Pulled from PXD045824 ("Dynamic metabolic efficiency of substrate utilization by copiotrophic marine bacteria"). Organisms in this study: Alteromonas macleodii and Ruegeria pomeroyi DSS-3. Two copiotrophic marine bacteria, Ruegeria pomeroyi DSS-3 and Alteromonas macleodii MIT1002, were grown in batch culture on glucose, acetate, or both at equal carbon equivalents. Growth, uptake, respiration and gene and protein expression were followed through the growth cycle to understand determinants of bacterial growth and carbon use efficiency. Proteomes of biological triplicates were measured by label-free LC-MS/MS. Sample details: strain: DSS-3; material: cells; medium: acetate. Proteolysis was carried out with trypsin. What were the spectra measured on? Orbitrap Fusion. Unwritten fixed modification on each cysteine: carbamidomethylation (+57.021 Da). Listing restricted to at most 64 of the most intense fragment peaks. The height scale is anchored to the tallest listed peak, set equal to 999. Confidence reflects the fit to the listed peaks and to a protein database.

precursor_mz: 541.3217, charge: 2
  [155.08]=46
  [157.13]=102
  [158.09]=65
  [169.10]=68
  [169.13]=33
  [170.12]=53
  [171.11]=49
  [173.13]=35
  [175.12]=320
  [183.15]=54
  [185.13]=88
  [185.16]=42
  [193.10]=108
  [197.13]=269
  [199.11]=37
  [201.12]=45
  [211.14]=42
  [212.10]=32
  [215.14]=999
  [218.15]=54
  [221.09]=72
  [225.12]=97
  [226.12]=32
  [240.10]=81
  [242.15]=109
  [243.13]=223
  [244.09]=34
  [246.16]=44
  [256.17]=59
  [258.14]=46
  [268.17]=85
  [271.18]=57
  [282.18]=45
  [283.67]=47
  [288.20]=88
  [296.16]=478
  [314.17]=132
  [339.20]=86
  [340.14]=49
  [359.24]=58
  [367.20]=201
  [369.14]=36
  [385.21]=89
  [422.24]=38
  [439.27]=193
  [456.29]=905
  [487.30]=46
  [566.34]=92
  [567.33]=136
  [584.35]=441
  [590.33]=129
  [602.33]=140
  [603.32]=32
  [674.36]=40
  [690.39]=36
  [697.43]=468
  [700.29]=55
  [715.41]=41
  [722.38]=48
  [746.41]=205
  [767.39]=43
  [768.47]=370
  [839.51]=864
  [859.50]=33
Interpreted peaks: 175.12: y1 +R, 288.20: y2 +L, 359.24: y3 +A, 456.29: y4 +P, 584.35: y5 +Q, 697.43: y6 +L, 768.47: y7 +A, 839.51: y8 +A, 243.13: b2 +EI, 314.17: b3 +A, 385.21: b4 +A, 158.09: y1-NH3, 271.18: y2-NH3, 439.27: y4-NH3, 567.33: y5-NH3, 225.12: b2-H2O, 296.16: b3-H2O, 367.20: b4-H2O, 215.14: a2, 157.13: int. IA-CO, 169.10: int. PA, 185.13: int. IA, 226.12: int. QP, 242.15: int. LQ, 256.17: int. IAA, 282.18: int. PAL, 339.20: int. LQP
ID: EIAALQPALR
Reliability: very strong
Modifications: none
Monoisotopic mass: 1080.6291 Da
Error: -0.3 ppm
Matched intensity: 74%
Bond coverage: 8 of 9
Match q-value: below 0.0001
Organism: Ruegeria pomeroyi
Measured neutral mass: 1080.629 Da
Probable second peptide in the scan: AHMMSAAAMGATAFQK, 3+, precursor 541.92. Ions: 340.14: b3, 422.24: y3, 700.29: b7, 722.38: y7